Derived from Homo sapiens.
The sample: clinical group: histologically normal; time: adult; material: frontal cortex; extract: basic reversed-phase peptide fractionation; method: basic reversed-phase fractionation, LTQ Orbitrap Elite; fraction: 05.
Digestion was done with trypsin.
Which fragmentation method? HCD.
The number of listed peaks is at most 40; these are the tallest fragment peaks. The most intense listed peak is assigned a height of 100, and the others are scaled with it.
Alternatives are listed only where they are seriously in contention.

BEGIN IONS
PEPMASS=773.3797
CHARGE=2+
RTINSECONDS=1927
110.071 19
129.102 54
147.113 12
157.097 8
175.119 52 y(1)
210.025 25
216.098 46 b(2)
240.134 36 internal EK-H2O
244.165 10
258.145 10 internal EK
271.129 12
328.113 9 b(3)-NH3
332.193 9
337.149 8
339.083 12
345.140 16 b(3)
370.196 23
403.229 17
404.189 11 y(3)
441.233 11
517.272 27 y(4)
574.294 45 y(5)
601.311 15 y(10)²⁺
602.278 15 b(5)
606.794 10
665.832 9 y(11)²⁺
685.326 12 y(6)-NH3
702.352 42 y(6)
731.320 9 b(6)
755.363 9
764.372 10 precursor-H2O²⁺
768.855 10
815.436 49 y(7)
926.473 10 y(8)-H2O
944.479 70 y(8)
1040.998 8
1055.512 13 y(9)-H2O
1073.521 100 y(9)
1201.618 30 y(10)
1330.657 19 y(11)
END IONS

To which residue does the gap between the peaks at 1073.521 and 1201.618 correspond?
For a gap of 128.097, the match is lysine (K), with residue mass 128.095.

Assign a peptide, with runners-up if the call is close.
TNEKEQ[Deamidated]LQGLNDR, very strong, 99%